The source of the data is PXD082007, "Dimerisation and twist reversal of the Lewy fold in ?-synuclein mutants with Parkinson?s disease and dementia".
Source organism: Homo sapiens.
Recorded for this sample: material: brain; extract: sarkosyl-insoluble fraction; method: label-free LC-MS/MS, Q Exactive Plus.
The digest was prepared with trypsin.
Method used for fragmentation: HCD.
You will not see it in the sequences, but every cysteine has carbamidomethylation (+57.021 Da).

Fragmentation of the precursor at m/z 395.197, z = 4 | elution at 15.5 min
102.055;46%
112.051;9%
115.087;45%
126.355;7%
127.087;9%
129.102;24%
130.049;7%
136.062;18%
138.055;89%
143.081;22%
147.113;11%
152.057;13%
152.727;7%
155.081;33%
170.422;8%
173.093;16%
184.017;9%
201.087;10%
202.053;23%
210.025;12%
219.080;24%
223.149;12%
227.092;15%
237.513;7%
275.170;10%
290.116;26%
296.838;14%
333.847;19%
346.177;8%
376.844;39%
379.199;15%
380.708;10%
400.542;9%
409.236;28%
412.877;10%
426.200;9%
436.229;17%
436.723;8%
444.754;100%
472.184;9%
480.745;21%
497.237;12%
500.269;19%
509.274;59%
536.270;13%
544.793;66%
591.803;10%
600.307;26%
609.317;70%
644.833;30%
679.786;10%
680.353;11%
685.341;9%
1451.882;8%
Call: AM[+15.9949]AAEAEASREARAK (0.99)
Modified residues: oxidation on M2
Formula: C62H108N22O24S
Bonds covered: 9 of 14
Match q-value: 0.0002
Protein match: Stomatin (STOM, P27105)
Species: Homo sapiens
Measured neutral mass: 1576.759 Da
What each peak is:
444.754: y(8)++
609.317: y(11)++
544.793: y(10)++
509.274: y(9)++
102.055: imm. E
115.087: internal AA-CO
155.081: b(2)-CH4SO
644.833: y(12)++
409.236: y(7)++
600.307: y(11)-H2O++
290.116: b(3)
219.080: b(2)
129.102: y(1)-H2O
143.081: internal AA
500.269: y(9)-H2O++
173.093: internal AE-CO
379.199: parent-CH4SO++++
296.838: y(8)+++
497.237: b(6)-CH4SO
223.149: y(4)++
147.113: y(1)
680.353: y(13)++
201.087: internal AE
426.200: b(5)-CH4SO
472.184: b(5)-H2O